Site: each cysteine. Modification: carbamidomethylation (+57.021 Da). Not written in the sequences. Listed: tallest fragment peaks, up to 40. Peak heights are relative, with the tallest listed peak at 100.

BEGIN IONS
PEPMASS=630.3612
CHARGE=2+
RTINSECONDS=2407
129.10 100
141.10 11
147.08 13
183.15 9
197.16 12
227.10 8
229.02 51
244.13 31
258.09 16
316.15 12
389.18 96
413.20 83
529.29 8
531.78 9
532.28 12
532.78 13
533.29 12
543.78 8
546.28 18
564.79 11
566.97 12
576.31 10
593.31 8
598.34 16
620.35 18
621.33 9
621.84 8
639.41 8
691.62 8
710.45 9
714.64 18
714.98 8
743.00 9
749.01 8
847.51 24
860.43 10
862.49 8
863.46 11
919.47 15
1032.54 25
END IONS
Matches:
  KVLANLAHPPAE (0.99)
Modifications: none
Formula: C57H94N16O16
Precursor mass error: +3.6 ppm
Matched intensity: 24%
From protein: Protein-tyrosine kinase 2-beta (PTK2B, Q14289)
Location: 998-1009
Annotation:
316.15: y3
413.20: y4
621.84: p-NH3^2+
639.41: b6
710.45: b7
847.51: b8
919.47: y9
1032.54: y10

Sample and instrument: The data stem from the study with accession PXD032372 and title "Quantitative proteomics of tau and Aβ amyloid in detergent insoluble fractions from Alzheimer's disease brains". The sample analysed here came from Homo sapiens. Sample conditions: material: frontal cortex; clinical group: Alzheimer's disease. Enzyme used for proteolysis: Lys-N. Instrument and fragmentation method: Orbitrap Eclipse, HCD.